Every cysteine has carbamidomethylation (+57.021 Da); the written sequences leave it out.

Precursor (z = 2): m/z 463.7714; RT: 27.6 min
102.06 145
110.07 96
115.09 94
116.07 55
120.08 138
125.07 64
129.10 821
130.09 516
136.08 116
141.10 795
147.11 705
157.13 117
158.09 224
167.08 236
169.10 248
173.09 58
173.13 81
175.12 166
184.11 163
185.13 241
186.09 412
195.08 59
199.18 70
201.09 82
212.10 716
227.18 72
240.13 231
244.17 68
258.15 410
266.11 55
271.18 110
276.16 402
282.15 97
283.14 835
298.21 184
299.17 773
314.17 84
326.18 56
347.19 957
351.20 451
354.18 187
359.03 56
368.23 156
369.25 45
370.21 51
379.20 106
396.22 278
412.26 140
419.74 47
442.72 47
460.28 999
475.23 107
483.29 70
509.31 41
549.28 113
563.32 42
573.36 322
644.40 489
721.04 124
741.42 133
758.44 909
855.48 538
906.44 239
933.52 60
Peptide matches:
1) APNAIIAEK	99%
Chemical formula: C41H71N11O13; Error: +5.4 ppm; Bond coverage: 7 of 8
Peak assignments: 102.06 imm E, 129.10 y1-H2O, 130.09 y1-NH3, 141.10 a2, 147.11 y1, 157.13 internal-AI-CO, 158.09 internal-NA-CO, 169.10 b2, 173.09 internal-AE-CO, 184.11 internal-PN-CO, 185.13 internal-AI, 186.09 internal-NA, 199.18 internal-II-CO, 201.09 internal-AE, 212.10 internal-PN, 227.18 internal-II, 258.15 y2-H2O, 266.11 b3-NH3, 276.16 y2, 283.14 b3, 298.21 internal-AII, 299.17 internal-NAI, 314.17 internal-IAE, 347.19 y3, 354.18 b4, 396.22 internal-PNAI, 412.26 internal-NAII, 419.74 y8-NH3^2, 460.28 y4, 509.31 internal-PNAII, 563.32 b6-NH3, 573.36 y5, 644.40 y6, 741.42 y7-NH3, 758.44 y7

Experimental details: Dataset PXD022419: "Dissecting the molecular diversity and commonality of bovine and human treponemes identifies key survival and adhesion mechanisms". The sample: material: cell pellet. Proteins were digested with trypsin. Measurements were performed with Q Exactive as the instrument.